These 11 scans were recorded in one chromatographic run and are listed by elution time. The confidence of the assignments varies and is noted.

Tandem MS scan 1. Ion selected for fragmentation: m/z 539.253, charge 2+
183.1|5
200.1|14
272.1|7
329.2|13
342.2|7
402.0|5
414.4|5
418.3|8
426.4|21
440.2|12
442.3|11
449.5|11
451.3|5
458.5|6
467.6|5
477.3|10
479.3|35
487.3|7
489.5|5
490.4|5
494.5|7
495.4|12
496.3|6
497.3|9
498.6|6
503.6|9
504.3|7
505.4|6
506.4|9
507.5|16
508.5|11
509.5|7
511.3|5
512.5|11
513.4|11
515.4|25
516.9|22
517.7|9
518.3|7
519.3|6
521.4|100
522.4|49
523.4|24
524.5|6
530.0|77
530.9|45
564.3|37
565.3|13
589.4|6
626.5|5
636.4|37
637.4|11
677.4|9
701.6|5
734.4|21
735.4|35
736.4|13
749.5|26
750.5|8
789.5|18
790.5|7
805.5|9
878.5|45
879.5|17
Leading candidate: AQEIAM(ox)Q(deam)NR
Conf.: high, 85%
Other possibilities: AQEIAM(ox)QN(deam)R [very low, 15%]
Molecular formula: C42H72N14O17S
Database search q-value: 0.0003
Observed mass: 1076.491 Da
Fragment assignments (best match):
183.1|5 [unknown]
200.1|14 [b2]
272.1|7 [unknown]
329.2|13 [b3]
342.2|7 [unknown]
402.0|5 [unknown]
414.4|5 [a4]
418.3|8 [y3]
426.4|21 [unknown]
440.2|12 [unknown]
442.3|11 [b4]
449.5|11 [unknown]
451.3|5 [unknown]
458.5|6 [unknown]
467.6|5 [unknown]
477.3|10 [unknown]
479.3|35 [unknown]
487.3|7 [unknown]
489.5|5 [unknown]
490.4|5 [unknown]
494.5|7 [unknown]
495.4|12 [unknown]
496.3|6 [unknown]
497.3|9 [unknown]
498.6|6 [unknown]
503.6|9 [unknown]
504.3|7 [unknown]
505.4|6 [unknown]
506.4|9 [unknown]
507.5|16 [unknown]
508.5|11 [unknown]
509.5|7 [unknown]
511.3|5 [unknown]
512.5|11 [unknown]
513.4|11 [b5]
515.4|25 [unknown]
516.9|22 [unknown]
517.7|9 [unknown]
518.3|7 [unknown]
519.3|6 [unknown]
521.4|100 [unknown]
522.4|49 [unknown]
523.4|24 [unknown]
524.5|6 [unknown]
530.0|77 [parent-H2O++]
530.9|45 [unknown]
564.3|37 [unknown]
565.3|13 [y4]
589.4|6 [unknown]
626.5|5 [unknown]
636.4|37 [y5]
637.4|11 [y5 13C]
677.4|9 [unknown]
701.6|5 [unknown]
734.4|21 [unknown]
735.4|35 [unknown]
736.4|13 [unknown]
749.5|26 [y6]
750.5|8 [y6 13C]
789.5|18 [b7]
790.5|7 [b7 13C]
805.5|9 [unknown]
878.5|45 [y7]
879.5|17 [y7 13C]

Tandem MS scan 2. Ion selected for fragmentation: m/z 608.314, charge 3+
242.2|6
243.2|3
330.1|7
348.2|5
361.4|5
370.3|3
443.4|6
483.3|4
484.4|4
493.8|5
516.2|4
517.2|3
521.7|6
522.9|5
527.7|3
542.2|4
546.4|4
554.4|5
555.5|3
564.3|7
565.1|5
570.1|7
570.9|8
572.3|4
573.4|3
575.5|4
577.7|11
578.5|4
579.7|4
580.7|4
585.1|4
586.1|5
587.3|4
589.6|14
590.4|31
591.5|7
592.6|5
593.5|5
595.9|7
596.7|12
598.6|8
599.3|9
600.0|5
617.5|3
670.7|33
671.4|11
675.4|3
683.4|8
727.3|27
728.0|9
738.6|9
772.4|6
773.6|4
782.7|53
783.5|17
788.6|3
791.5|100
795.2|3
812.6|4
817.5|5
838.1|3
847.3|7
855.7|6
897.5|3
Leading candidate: LQQLGEAHQ(deam)AETEVLR
Conf.: high, 95%
Molecular formula: C77H127N23O28
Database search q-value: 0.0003
Observed mass: 1821.920 Da
Fragment assignments:
242.2|6 [b2]
243.2|3 [unknown]
330.1|7 [unknown]
348.2|5 [unknown]
361.4|5 [unknown]
370.3|3 [unknown]
443.4|6 [unknown]
483.3|4 [b4]
484.4|4 [unknown]
493.8|5 [unknown]
516.2|4 [y4]
517.2|3 [unknown]
521.7|6 [unknown]
522.9|5 [unknown]
527.7|3 [unknown]
542.2|4 [unknown]
546.4|4 [unknown]
554.4|5 [unknown]
555.5|3 [unknown]
564.3|7 [unknown]
565.1|5 [unknown]
570.1|7 [unknown]
570.9|8 [y15+++]
572.3|4 [unknown]
573.4|3 [unknown]
575.5|4 [unknown]
577.7|11 [y10++]
578.5|4 [unknown]
579.7|4 [unknown]
580.7|4 [unknown]
585.1|4 [unknown]
586.1|5 [unknown]
587.3|4 [unknown]
589.6|14 [unknown]
590.4|31 [unknown]
591.5|7 [unknown]
592.6|5 [unknown]
593.5|5 [unknown]
595.9|7 [unknown]
596.7|12 [unknown]
598.6|8 [unknown]
599.3|9 [y5-H2O]
600.0|5 [unknown]
617.5|3 [y5]
670.7|33 [y12++]
671.4|11 [unknown]
675.4|3 [unknown]
683.4|8 [unknown]
727.3|27 [y13++]
728.0|9 [unknown]
738.6|9 [unknown]
772.4|6 [unknown]
773.6|4 [unknown]
782.7|53 [y14-H2O++]
783.5|17 [unknown]
788.6|3 [unknown]
791.5|100 [y14++]
795.2|3 [unknown]
812.6|4 [unknown]
817.5|5 [y7]
838.1|3 [unknown]
847.3|7 [unknown]
855.7|6 [unknown]
897.5|3 [unknown]

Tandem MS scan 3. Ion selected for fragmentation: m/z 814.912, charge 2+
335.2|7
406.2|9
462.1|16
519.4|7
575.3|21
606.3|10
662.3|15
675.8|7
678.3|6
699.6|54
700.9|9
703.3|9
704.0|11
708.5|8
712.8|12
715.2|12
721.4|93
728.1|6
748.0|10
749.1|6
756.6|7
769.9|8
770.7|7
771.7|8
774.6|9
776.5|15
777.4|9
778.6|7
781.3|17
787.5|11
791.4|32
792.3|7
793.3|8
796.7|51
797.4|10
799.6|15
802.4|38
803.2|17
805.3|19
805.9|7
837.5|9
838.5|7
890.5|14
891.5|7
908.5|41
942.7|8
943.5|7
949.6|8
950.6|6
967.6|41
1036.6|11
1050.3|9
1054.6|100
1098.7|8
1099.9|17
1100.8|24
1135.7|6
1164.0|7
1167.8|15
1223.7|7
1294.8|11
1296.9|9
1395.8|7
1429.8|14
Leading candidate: GFQQ(deam)ISFVN(deam)SIATSK
Conf.: moderate, 75%
Other possibilities: GFQ(deam)QISFVN(deam)SIATSK [very low, 25%]
Observed mass: 1627.809 Da
Fragment assignments (best match):
335.2|7 [y3]
406.2|9 [y4]
462.1|16 [b4]
519.4|7 [y5]
575.3|21 [b5]
606.3|10 [y6]
662.3|15 [b6]
675.8|7 [unknown]
678.3|6 [unknown]
699.6|54 [unknown]
700.9|9 [unknown]
703.3|9 [unknown]
704.0|11 [y13-H2O++]
708.5|8 [unknown]
712.8|12 [y13++]
715.2|12 [unknown]
721.4|93 [y7]
728.1|6 [unknown]
748.0|10 [unknown]
749.1|6 [unknown]
756.6|7 [unknown]
769.9|8 [unknown]
770.7|7 [unknown]
771.7|8 [unknown]
774.6|9 [unknown]
776.5|15 [unknown]
777.4|9 [unknown]
778.6|7 [unknown]
781.3|17 [unknown]
787.5|11 [unknown]
791.4|32 [b7-H2O]
792.3|7 [unknown]
793.3|8 [unknown]
796.7|51 [unknown]
797.4|10 [unknown]
799.6|15 [unknown]
802.4|38 [unknown]
803.2|17 [unknown]
805.3|19 [unknown]
805.9|7 [parent-H2O++]
837.5|9 [unknown]
838.5|7 [unknown]
890.5|14 [b8-H2O]
891.5|7 [unknown]
908.5|41 [b8]
942.7|8 [unknown]
943.5|7 [unknown]
949.6|8 [y9-H2O]
950.6|6 [unknown]
967.6|41 [y9]
1036.6|11 [y10-H2O]
1050.3|9 [unknown]
1054.6|100 [y10]
1098.7|8 [unknown]
1099.9|17 [unknown]
1100.8|24 [unknown]
1135.7|6 [unknown]
1164.0|7 [unknown]
1167.8|15 [y11]
1223.7|7 [b11]
1294.8|11 [b12]
1296.9|9 [y12]
1395.8|7 [b13]
1429.8|14 [unknown]

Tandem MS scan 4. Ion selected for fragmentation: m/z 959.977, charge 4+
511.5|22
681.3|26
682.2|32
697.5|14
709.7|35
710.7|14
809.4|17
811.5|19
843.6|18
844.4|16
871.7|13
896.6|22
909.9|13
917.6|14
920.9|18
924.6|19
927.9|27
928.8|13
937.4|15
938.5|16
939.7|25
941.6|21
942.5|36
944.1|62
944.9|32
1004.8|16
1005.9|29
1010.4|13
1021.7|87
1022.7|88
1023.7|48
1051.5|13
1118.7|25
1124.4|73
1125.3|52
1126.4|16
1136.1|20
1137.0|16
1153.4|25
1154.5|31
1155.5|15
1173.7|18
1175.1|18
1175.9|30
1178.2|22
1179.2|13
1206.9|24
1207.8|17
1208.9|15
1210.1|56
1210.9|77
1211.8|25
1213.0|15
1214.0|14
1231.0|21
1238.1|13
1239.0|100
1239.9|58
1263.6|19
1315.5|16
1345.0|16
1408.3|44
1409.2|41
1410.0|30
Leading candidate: GDFFPPERPQQLPHGLGGIGM(ox)GLGPGGQ(deam)PIDANHLNK at M+1
Conf.: very low, 25%
Other possibilities: GDFFPPERPQ(deam)QLPHGLGGIGM(ox)GLGPGGQ(deam)PIDANHLNK [very low, 10%]; GDFFPPERPQQ(deam)LPHGLGGIGM(ox)GLGPGGQ(deam)PIDANHLNK [very low, 10%]; GDFFPPERPQ(deam)QLPHGLGGIGM(ox)GLGPGGQPIDANHLN(deam)K [very low, 10%]; other [low, 45%]
Observed mass: 3835.879 Da (M+1 peak)
Fragment assignments (best match):
511.5|22 [y9++ or y4]
681.3|26 [y13++]
682.2|32 [b19+++]
697.5|14 [unknown]
709.7|35 [unknown]
710.7|14 [unknown]
809.4|17 [unknown]
811.5|19 [y7]
843.6|18 [unknown]
844.4|16 [unknown]
871.7|13 [unknown]
896.6|22 [unknown]
909.9|13 [unknown]
917.6|14 [unknown]
920.9|18 [unknown]
924.6|19 [y8]
927.9|27 [unknown]
928.8|13 [unknown]
937.4|15 [b17++]
938.5|16 [unknown]
939.7|25 [unknown]
941.6|21 [unknown]
942.5|36 [unknown]
944.1|62 [unknown]
944.9|32 [unknown]
1004.8|16 [unknown]
1005.9|29 [unknown]
1010.4|13 [y21++ or y30-H2O+++]
1021.7|87 [y9]
1022.7|88 [b19++]
1023.7|48 [unknown]
1051.5|13 [b20++]
1118.7|25 [unknown]
1124.4|73 [b21++]
1125.3|52 [unknown]
1126.4|16 [unknown]
1136.1|20 [unknown]
1137.0|16 [unknown]
1153.4|25 [b22++]
1154.5|31 [unknown]
1155.5|15 [unknown]
1173.7|18 [unknown]
1175.1|18 [unknown]
1175.9|30 [unknown]
1178.2|22 [unknown]
1179.2|13 [unknown]
1206.9|24 [unknown]
1207.8|17 [unknown]
1208.9|15 [unknown]
1210.1|56 [b23++]
1210.9|77 [unknown]
1211.8|25 [unknown]
1213.0|15 [unknown]
1214.0|14 [unknown]
1231.0|21 [unknown]
1238.1|13 [b24++]
1239.0|100 [unknown]
1239.9|58 [unknown]
1263.6|19 [unknown]
1315.5|16 [b26++]
1345.0|16 [unknown]
1408.3|44 [b28++]
1409.2|41 [unknown]
1410.0|30 [unknown]

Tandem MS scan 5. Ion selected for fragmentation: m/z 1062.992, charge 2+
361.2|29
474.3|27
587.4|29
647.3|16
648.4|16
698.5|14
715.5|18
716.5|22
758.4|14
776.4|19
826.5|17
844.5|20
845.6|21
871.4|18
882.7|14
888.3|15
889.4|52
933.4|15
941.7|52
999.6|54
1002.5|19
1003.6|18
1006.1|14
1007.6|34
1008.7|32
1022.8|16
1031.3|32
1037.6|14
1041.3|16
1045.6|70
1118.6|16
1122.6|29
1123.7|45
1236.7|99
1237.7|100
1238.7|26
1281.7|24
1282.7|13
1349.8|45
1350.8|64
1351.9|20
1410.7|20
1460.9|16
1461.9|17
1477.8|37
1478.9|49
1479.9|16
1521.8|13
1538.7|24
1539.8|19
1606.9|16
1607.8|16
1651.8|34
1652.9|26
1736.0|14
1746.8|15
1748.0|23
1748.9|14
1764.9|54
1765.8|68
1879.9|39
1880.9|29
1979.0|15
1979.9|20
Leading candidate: DQM(ox)QQQ(deam)LNDYEQLLDVK
Conf.: low, 55%
Other possibilities: DQM(ox)QQ(deam)QLNDYEQLLDVK [very low, 30%]; DQM(ox)Q(deam)QQLNDYEQLLDVK [very low, 10%]
Observed mass: 2123.969 Da
Fragment assignments (best match):
361.2|29 [y3]
474.3|27 [y4]
587.4|29 [y5]
647.3|16 [b5]
648.4|16 [unknown]
698.5|14 [y6-NH3]
715.5|18 [y6]
716.5|22 [unknown]
758.4|14 [b6-H2O]
776.4|19 [b6]
826.5|17 [y7-H2O]
844.5|20 [y7]
845.6|21 [unknown]
871.4|18 [b7-H2O]
882.7|14 [unknown]
888.3|15 [unknown]
889.4|52 [b7]
933.4|15 [unknown]
941.7|52 [y15++]
999.6|54 [unknown]
1002.5|19 [unknown]
1003.6|18 [unknown]
1006.1|14 [unknown]
1007.6|34 [y8]
1008.7|32 [unknown]
1022.8|16 [unknown]
1031.3|32 [unknown]
1037.6|14 [unknown]
1041.3|16 [unknown]
1045.6|70 [unknown]
1118.6|16 [b9]
1122.6|29 [y9]
1123.7|45 [unknown]
1236.7|99 [y10]
1237.7|100 [unknown]
1238.7|26 [unknown]
1281.7|24 [b10]
1282.7|13 [b10 13C]
1349.8|45 [y11]
1350.8|64 [unknown]
1351.9|20 [unknown]
1410.7|20 [b11]
1460.9|16 [unknown]
1461.9|17 [unknown]
1477.8|37 [unknown]
1478.9|49 [y12]
1479.9|16 [y12 13C]
1521.8|13 [unknown]
1538.7|24 [b12]
1539.8|19 [b12 13C]
1606.9|16 [y13]
1607.8|16 [y13 13C]
1651.8|34 [b13]
1652.9|26 [b13 13C]
1736.0|14 [unknown]
1746.8|15 [b14-H2O]
1748.0|23 [unknown]
1748.9|14 [unknown]
1764.9|54 [b14]
1765.8|68 [b14 13C]
1879.9|39 [b15]
1880.9|29 [b15 13C]
1979.0|15 [b16]
1979.9|20 [b16 13C]

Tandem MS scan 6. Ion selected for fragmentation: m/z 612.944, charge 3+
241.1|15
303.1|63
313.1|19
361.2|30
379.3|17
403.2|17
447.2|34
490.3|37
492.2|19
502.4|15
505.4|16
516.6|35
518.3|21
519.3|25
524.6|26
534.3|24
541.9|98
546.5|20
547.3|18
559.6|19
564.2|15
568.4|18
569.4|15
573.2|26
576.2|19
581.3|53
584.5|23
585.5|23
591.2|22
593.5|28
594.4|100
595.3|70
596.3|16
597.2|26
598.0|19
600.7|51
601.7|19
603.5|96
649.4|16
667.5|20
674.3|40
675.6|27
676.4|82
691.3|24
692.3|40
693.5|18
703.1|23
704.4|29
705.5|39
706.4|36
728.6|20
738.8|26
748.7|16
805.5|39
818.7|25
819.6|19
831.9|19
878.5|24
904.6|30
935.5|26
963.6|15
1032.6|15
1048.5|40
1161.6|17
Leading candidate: M(ox)TDQEAIQDLWQ(deam)WR
Conf.: high, 95%
Molecular formula: C80H117N21O27S
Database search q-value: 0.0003
Observed mass: 1835.810 Da
Fragment assignments:
241.1|15 [unknown]
303.1|63 [unknown]
313.1|19 [unknown]
361.2|30 [y2]
379.3|17 [unknown]
403.2|17 [b7++]
447.2|34 [unknown]
490.3|37 [y3]
492.2|19 [b4]
502.4|15 [unknown]
505.4|16 [unknown]
516.6|35 [y7++]
518.3|21 [unknown]
519.3|25 [unknown]
524.6|26 [unknown]
534.3|24 [unknown]
541.9|98 [unknown]
546.5|20 [unknown]
547.3|18 [unknown]
559.6|19 [unknown]
564.2|15 [unknown]
568.4|18 [unknown]
569.4|15 [unknown]
573.2|26 [unknown]
576.2|19 [unknown]
581.3|53 [b10++]
584.5|23 [unknown]
585.5|23 [unknown]
591.2|22 [unknown]
593.5|28 [unknown]
594.4|100 [unknown]
595.3|70 [unknown]
596.3|16 [unknown]
597.2|26 [unknown]
598.0|19 [unknown]
600.7|51 [unknown]
601.7|19 [unknown]
603.5|96 [unknown]
649.4|16 [unknown]
667.5|20 [unknown]
674.3|40 [b11++ or b6-H2O]
675.6|27 [unknown]
676.4|82 [y4]
691.3|24 [unknown]
692.3|40 [b6]
693.5|18 [unknown]
703.1|23 [unknown]
704.4|29 [unknown]
705.5|39 [unknown]
706.4|36 [unknown]
728.6|20 [unknown]
738.8|26 [b12++]
748.7|16 [unknown]
805.5|39 [b7]
818.7|25 [unknown]
819.6|19 [unknown]
831.9|19 [b13++]
878.5|24 [unknown]
904.6|30 [y6]
935.5|26 [unknown]
963.6|15 [unknown]
1032.6|15 [y7]
1048.5|40 [b9]
1161.6|17 [b10]

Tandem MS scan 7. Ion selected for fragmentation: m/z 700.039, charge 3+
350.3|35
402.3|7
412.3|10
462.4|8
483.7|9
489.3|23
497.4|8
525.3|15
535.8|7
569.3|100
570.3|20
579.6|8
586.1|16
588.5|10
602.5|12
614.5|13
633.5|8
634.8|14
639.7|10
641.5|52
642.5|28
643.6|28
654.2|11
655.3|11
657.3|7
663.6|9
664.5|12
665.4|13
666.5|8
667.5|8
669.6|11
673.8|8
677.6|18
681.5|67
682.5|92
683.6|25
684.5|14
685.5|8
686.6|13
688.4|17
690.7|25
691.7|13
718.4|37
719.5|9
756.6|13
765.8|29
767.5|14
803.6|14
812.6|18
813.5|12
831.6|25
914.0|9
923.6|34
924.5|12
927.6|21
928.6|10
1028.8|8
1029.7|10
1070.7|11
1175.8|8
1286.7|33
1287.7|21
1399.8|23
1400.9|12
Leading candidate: PGM(ox)APVPTGVFTDIPISNIR
Conf.: moderate, 80%
Other possibilities: P(ox)GMAPVPTGVFTDIPISNIR [very low, 15%]
Observed mass: 2097.095 Da
Fragment assignments (best match):
350.3|35 [y6++]
402.3|7 [y3]
412.3|10 [unknown]
462.4|8 [b10++]
483.7|9 [unknown]
489.3|23 [y4]
497.4|8 [unknown]
525.3|15 [unknown]
535.8|7 [b11++]
569.3|100 [b6]
570.3|20 [b6 13C]
579.6|8 [y10-H2O++]
586.1|16 [unknown]
588.5|10 [y10++]
602.5|12 [y5]
614.5|13 [unknown]
633.5|8 [unknown]
634.8|14 [unknown]
639.7|10 [unknown]
641.5|52 [unknown]
642.5|28 [unknown]
643.6|28 [unknown]
654.2|11 [unknown]
655.3|11 [unknown]
657.3|7 [unknown]
663.6|9 [unknown]
664.5|12 [unknown]
665.4|13 [unknown]
666.5|8 [unknown]
667.5|8 [unknown]
669.6|11 [unknown]
673.8|8 [unknown]
677.6|18 [unknown]
681.5|67 [y6-H2O]
682.5|92 [y6-NH3]
683.6|25 [y6-NH3 13C]
684.5|14 [unknown]
685.5|8 [unknown]
686.6|13 [unknown]
688.4|17 [unknown]
690.7|25 [unknown]
691.7|13 [unknown]
718.4|37 [unknown]
719.5|9 [unknown]
756.6|13 [y14-H2O++]
765.8|29 [y14++]
767.5|14 [b8]
803.6|14 [unknown]
812.6|18 [y7]
813.5|12 [y7 13C]
831.6|25 [unknown]
914.0|9 [unknown]
923.6|34 [b10]
924.5|12 [b10 13C]
927.6|21 [y8]
928.6|10 [y8 13C]
1028.8|8 [y9]
1029.7|10 [unknown]
1070.7|11 [b11]
1175.8|8 [y10]
1286.7|33 [b13]
1287.7|21 [b13 13C]
1399.8|23 [b14]
1400.9|12 [b14 13C]

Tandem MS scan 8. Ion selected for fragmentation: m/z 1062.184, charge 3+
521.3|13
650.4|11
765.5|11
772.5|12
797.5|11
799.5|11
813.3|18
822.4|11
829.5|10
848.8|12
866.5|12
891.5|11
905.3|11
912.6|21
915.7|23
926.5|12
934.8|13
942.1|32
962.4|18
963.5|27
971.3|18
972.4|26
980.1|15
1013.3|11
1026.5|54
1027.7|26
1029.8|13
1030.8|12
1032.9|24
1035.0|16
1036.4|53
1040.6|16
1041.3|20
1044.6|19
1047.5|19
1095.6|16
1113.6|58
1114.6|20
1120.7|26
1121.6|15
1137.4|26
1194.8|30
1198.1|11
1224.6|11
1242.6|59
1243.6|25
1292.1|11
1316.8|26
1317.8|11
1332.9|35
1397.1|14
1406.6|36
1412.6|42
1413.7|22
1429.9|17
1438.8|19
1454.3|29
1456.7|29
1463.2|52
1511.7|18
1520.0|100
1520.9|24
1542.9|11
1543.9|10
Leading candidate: GKEDLQTNSFPVLLTQ(deam)GLESNDFEM(ox)LNK
Conf.: high, 85%
Other possibilities: GKEDLQ(deam)TNSFPVLLTQGLESNDFEM(ox)LNK [very low, 5%]
Molecular formula: C138H218N34O50S
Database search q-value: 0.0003
Observed mass: 3183.530 Da
Fragment assignments (best match):
521.3|13 [y4]
650.4|11 [y5]
765.5|11 [unknown]
772.5|12 [b7]
797.5|11 [y6]
799.5|11 [unknown]
813.3|18 [unknown]
822.4|11 [unknown]
829.5|10 [unknown]
848.8|12 [unknown]
866.5|12 [unknown]
891.5|11 [unknown]
905.3|11 [unknown]
912.6|21 [y7]
915.7|23 [b17++]
926.5|12 [unknown]
934.8|13 [unknown]
942.1|32 [unknown]
962.4|18 [unknown]
963.5|27 [unknown]
971.3|18 [unknown]
972.4|26 [b18++]
980.1|15 [unknown]
1013.3|11 [unknown]
1026.5|54 [y8]
1027.7|26 [unknown]
1029.8|13 [unknown]
1030.8|12 [unknown]
1032.9|24 [unknown]
1035.0|16 [unknown]
1036.4|53 [b19++]
1040.6|16 [unknown]
1041.3|20 [unknown]
1044.6|19 [unknown]
1047.5|19 [unknown]
1095.6|16 [y9-H2O]
1113.6|58 [y9]
1114.6|20 [y9 13C]
1120.7|26 [b10]
1121.6|15 [b10 13C]
1137.4|26 [b21++]
1194.8|30 [b22++]
1198.1|11 [unknown]
1224.6|11 [y10-H2O]
1242.6|59 [y10]
1243.6|25 [y10 13C]
1292.1|11 [unknown]
1316.8|26 [b12]
1317.8|11 [b12 13C]
1332.9|35 [b24++]
1397.1|14 [unknown]
1406.6|36 [b25++]
1412.6|42 [y12]
1413.7|22 [y12 13C]
1429.9|17 [b13]
1438.8|19 [unknown]
1454.3|29 [unknown]
1456.7|29 [unknown]
1463.2|52 [b26++]
1511.7|18 [unknown]
1520.0|100 [b27++]
1520.9|24 [unknown]
1542.9|11 [b14]
1543.9|10 [b14 13C]

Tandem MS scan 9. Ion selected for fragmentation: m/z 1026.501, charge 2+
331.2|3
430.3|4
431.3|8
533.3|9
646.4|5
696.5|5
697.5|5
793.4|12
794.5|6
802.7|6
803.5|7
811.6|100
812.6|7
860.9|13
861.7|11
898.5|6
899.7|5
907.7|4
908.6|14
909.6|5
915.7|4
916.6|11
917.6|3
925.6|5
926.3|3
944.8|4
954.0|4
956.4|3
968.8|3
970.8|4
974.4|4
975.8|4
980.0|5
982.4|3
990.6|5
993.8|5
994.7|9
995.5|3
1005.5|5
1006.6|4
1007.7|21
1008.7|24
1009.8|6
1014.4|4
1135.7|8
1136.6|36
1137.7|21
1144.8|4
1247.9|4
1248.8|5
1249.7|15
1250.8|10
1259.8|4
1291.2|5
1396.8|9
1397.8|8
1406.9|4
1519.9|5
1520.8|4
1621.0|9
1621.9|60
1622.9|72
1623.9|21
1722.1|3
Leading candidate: TTQVPQ(deam)FILDDFIQ(deam)NDR
Conf.: very low, 35%
Other possibilities: TTQVPQ(deam)FILDDFIQN(deam)DR [very low, 25%]; TTQ(deam)VPQFILDDFIQ(deam)NDR [very low, 20%]; TTQ(deam)VPQFILDDFIQN(deam)DR [very low, 15%]
Observed mass: 2050.987 Da
Fragment assignments (best match):
331.2|3 [b3]
430.3|4 [b4]
431.3|8 [unknown]
533.3|9 [y4]
646.4|5 [y5]
696.5|5 [unknown]
697.5|5 [unknown]
793.4|12 [y6]
794.5|6 [y6 13C]
802.7|6 [unknown]
803.5|7 [b7]
811.6|100 [unknown]
812.6|7 [unknown]
860.9|13 [unknown]
861.7|11 [unknown]
898.5|6 [b8-H2O]
899.7|5 [unknown]
907.7|4 [unknown]
908.6|14 [y7]
909.6|5 [y7 13C]
915.7|4 [unknown]
916.6|11 [b8]
917.6|3 [b8 13C]
925.6|5 [y15++]
926.3|3 [unknown]
944.8|4 [unknown]
954.0|4 [unknown]
956.4|3 [unknown]
968.8|3 [unknown]
970.8|4 [unknown]
974.4|4 [unknown]
975.8|4 [unknown]
980.0|5 [unknown]
982.4|3 [unknown]
990.6|5 [unknown]
993.8|5 [unknown]
994.7|9 [unknown]
995.5|3 [unknown]
1005.5|5 [y8-H2O]
1006.6|4 [unknown]
1007.7|21 [unknown]
1008.7|24 [unknown]
1009.8|6 [unknown]
1014.4|4 [unknown]
1135.7|8 [unknown]
1136.6|36 [y9]
1137.7|21 [y9 13C]
1144.8|4 [b10]
1247.9|4 [unknown]
1248.8|5 [unknown]
1249.7|15 [y10]
1250.8|10 [y10 13C]
1259.8|4 [b11]
1291.2|5 [unknown]
1396.8|9 [y11]
1397.8|8 [y11 13C]
1406.9|4 [b12]
1519.9|5 [b13]
1520.8|4 [b13 13C]
1621.0|9 [unknown]
1621.9|60 [unknown]
1622.9|72 [y13]
1623.9|21 [y13 13C]
1722.1|3 [unknown]

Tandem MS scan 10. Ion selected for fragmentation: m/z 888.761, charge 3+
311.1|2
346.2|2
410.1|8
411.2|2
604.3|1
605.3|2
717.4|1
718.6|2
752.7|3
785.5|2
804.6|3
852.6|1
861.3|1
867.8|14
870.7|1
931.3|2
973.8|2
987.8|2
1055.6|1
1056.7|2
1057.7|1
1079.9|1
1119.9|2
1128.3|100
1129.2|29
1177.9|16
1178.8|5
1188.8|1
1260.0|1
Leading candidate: M(ox)YVPALIFGQ(deam)LLTSSNYDDDEKK
Conf.: low, 45%
Other possibilities: M(ox)YVPALIFGQLLTSSN(deam)YDDDEKK [very low, 35%]; other [very low, 20%]
Observed mass: 2663.261 Da
Fragment assignments (best match):
311.1|2 [b2]
346.2|2 [b6++]
410.1|8 [b3]
411.2|2 [b3 13C]
604.3|1 [unknown]
605.3|2 [unknown]
717.4|1 [unknown]
718.6|2 [unknown]
752.7|3 [y20+++]
785.5|2 [unknown]
804.6|3 [b7]
852.6|1 [unknown]
861.3|1 [unknown]
867.8|14 [b16-H2O++]
870.7|1 [unknown]
931.3|2 [unknown]
973.8|2 [unknown]
987.8|2 [y17++]
1055.6|1 [unknown]
1056.7|2 [unknown]
1057.7|1 [unknown]
1079.9|1 [unknown]
1119.9|2 [unknown]
1128.3|100 [y20++]
1129.2|29 [unknown]
1177.9|16 [y21++]
1178.8|5 [unknown]
1188.8|1 [unknown]
1260.0|1 [unknown]

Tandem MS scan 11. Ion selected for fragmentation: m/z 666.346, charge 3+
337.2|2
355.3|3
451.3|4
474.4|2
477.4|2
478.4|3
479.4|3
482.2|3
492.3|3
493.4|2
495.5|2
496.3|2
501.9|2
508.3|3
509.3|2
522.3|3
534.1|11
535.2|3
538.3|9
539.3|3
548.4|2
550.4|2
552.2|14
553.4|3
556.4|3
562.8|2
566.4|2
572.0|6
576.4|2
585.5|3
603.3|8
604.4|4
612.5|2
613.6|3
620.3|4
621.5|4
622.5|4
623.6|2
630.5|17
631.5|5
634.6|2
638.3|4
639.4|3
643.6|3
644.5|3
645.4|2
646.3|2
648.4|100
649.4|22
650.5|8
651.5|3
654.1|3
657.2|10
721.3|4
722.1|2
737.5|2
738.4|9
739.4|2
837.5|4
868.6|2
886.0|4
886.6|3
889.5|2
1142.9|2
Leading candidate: LLETVLGYISAVAQ(deam)SM(ox)ER
Conf.: moderate, 70%
Other possibilities: other [very low, 30%]
Observed mass: 1996.016 Da
Fragment assignments:
337.2|2 [unknown]
355.3|3 [unknown]
451.3|4 [y3]
474.4|2 [unknown]
477.4|2 [unknown]
478.4|3 [unknown]
479.4|3 [unknown]
482.2|3 [unknown]
492.3|3 [unknown]
493.4|2 [unknown]
495.5|2 [unknown]
496.3|2 [unknown]
501.9|2 [unknown]
508.3|3 [unknown]
509.3|2 [unknown]
522.3|3 [unknown]
534.1|11 [unknown]
535.2|3 [unknown]
538.3|9 [y4]
539.3|3 [y4 13C]
548.4|2 [unknown]
550.4|2 [unknown]
552.2|14 [unknown]
553.4|3 [unknown]
556.4|3 [b5]
562.8|2 [unknown]
566.4|2 [unknown]
572.0|6 [unknown]
576.4|2 [unknown]
585.5|3 [unknown]
603.3|8 [unknown]
604.4|4 [unknown]
612.5|2 [unknown]
613.6|3 [unknown]
620.3|4 [unknown]
621.5|4 [unknown]
622.5|4 [unknown]
623.6|2 [unknown]
630.5|17 [b12++]
631.5|5 [unknown]
634.6|2 [unknown]
638.3|4 [unknown]
639.4|3 [unknown]
643.6|3 [unknown]
644.5|3 [unknown]
645.4|2 [unknown]
646.3|2 [unknown]
648.4|100 [unknown]
649.4|22 [unknown]
650.5|8 [unknown]
651.5|3 [unknown]
654.1|3 [unknown]
657.2|10 [b13-H2O++]
721.3|4 [unknown]
722.1|2 [unknown]
737.5|2 [unknown]
738.4|9 [y6]
739.4|2 [y6 13C]
837.5|4 [y7]
868.6|2 [unknown]
886.0|4 [y16++]
886.6|3 [unknown]
889.5|2 [b8]
1142.9|2 [unknown]

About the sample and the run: Sample: Homo sapiens. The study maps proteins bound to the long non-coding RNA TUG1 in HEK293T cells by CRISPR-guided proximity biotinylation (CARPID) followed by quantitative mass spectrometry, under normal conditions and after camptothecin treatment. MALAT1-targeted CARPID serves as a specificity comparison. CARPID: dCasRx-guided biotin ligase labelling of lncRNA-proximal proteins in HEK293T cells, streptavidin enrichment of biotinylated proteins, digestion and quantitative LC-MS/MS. Sample details: strain: HEK293T; material: cells; treatment: bait: MALAT1-targeting guide RNA; method: CARPID proximity labelling, LC-MS/MS. The proteins underwent trypsin digestion. MS2 resolution: low (0.5 m/z tolerance).